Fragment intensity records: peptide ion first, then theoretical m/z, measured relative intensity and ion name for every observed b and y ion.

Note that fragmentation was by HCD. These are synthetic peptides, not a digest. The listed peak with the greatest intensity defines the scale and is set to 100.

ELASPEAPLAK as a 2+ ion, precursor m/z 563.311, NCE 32
147.113 6 y1+
218.150 9 y2+
243.134 34 b2+
314.171 10 b3+
331.234 1 y3+
363.213 67 y7++
401.203 3 b4+
406.729 12 y8++
428.287 52 y4+
498.256 1 b5+
499.324 26 y5+
628.366 12 y6+
725.419 100 y7+
812.451 31 y8+
883.488 39 y9+
996.572 1 y10+

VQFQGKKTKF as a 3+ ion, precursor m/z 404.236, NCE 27
166.086 8 y1+
228.134 15 b2+
294.181 4 y2+
354.724 2 y6++
375.203 1 b3+
395.229 3 y3+
418.753 10 y7++
492.287 100 y8++
523.324 8 y4+
556.317 62 y9++
651.419 2 y5+
708.440 21 y6+
836.499 8 y7+
983.567 1 y8+

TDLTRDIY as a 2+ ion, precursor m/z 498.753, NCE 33
182.081 100 y1+
217.082 38 b2+
295.165 4 y2+
330.166 2 b3+
351.674 7 b6++
566.293 12 y4+
587.315 4 b5+
667.341 61 y5+
702.342 47 b6+
780.425 88 y6+
815.426 14 b7+
895.452 31 y7+

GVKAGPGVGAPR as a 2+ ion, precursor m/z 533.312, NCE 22
157.097 2 b2+
175.119 1 y1+
272.172 6 y2+
285.192 10 b3+
343.209 2 y3+
356.229 40 b4+
400.230 12 y4+
413.251 24 b5+
455.267 100 y10++
499.299 2 y5+
504.801 3 y11++
510.303 4 b6+
556.320 2 y6+
567.325 1 b7+
653.373 35 y7+
666.393 6 b8+
710.394 67 y8+
723.415 1 b9+
781.432 70 y9+
794.452 4 b10+
909.526 6 y10+

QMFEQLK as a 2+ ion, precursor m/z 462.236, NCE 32
147.113 83 y1+
260.106 9 b2+
260.197 45 y2+
332.687 13 y5++
388.255 25 y3+
517.298 53 y4+
664.366 100 y5+
795.407 13 y6+

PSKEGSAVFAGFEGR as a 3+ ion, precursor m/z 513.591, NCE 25
157.097 2 b3++
175.119 1 y1+
185.092 2 b2+
232.140 7 y2+
254.629 3 y4++
283.140 2 y5++
313.187 5 b3+
318.659 8 y6++
329.164 4 b7++
361.183 10 y3+
378.698 27 b8++
392.193 29 y7++
441.727 2 y8++
442.230 4 b4+
452.232 19 b9++
487.751 16 b10++
499.251 3 b5+
508.251 22 y4+
516.261 3 b11++
565.273 100 y5+
586.283 2 b6+
636.310 61 y6+
657.320 14 b7+
677.841 4 y13++
721.357 7 y14++
756.389 28 b8+
783.378 42 y7+
882.447 2 y8+
903.457 8 b9+

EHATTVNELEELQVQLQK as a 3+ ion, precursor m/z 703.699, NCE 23
147.113 51 y1+
267.109 7 b2+
275.171 35 y2+
377.180 3 b7++
388.255 56 y3+
428.766 13 y7++
439.194 3 b4+
441.701 39 b8++
493.287 9 y8++
498.243 29 b9++
516.314 84 y4+
557.809 12 y9++
562.765 47 b10++
614.351 4 y10++
615.382 78 y5+
627.286 80 b11++
639.310 25 b6+
683.828 31 b12++
743.441 100 y6+
747.857 40 b13++
753.353 22 b7+
797.391 25 b14++
856.525 59 y7+
861.421 19 b15++
882.395 85 b8+
917.963 15 b16++
981.992 9 b17++
985.568 60 y8+
995.479 42 b9+
1114.610 46 y9+
1124.522 20 b10+
1227.694 8 y10+
1253.564 27 b11+
1366.649 10 b12+

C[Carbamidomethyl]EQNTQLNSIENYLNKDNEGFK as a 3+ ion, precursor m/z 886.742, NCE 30
147.113 35 y1+
290.081 26 b2+
294.181 15 y2+
351.203 48 y3+
418.139 20 b3+
476.230 7 y8++
480.245 11 y4+
532.772 8 y9++
594.288 44 y5+
614.304 13 y10++
633.230 26 b5+
671.325 25 y11++
709.315 50 y6+
735.847 30 y12++
761.288 16 b6+
792.389 17 y13++
835.905 46 y14++
837.410 25 y7+
892.926 100 y15++
949.468 88 y16++
951.453 52 y8+
1013.497 35 y17++
1064.537 50 y9+
1227.600 25 y10+
1341.643 35 y11+
1470.686 50 y12+
1670.802 12 y14+

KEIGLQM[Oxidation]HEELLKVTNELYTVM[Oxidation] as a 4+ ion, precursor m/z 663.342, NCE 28
166.053 100 y1+
258.145 1 b2+
265.122 14 y2+
366.169 2 y3+
371.229 1 b3+
477.247 1 b8++
541.769 3 b9++
589.322 1 b15+++
606.290 2 b10++
627.336 2 b16+++
663.852 28 y11++
670.351 5 b17+++
708.045 12 b18+++
719.374 5 b12++
762.400 8 b19+++
783.421 3 b13++
796.082 8 b20+++
832.956 2 b14++
883.479 3 b15++
940.501 1 b16++
1005.022 4 b17++
1061.564 7 b18++
1112.055 1 y18++
1143.096 1 b19++
1193.620 2 b20++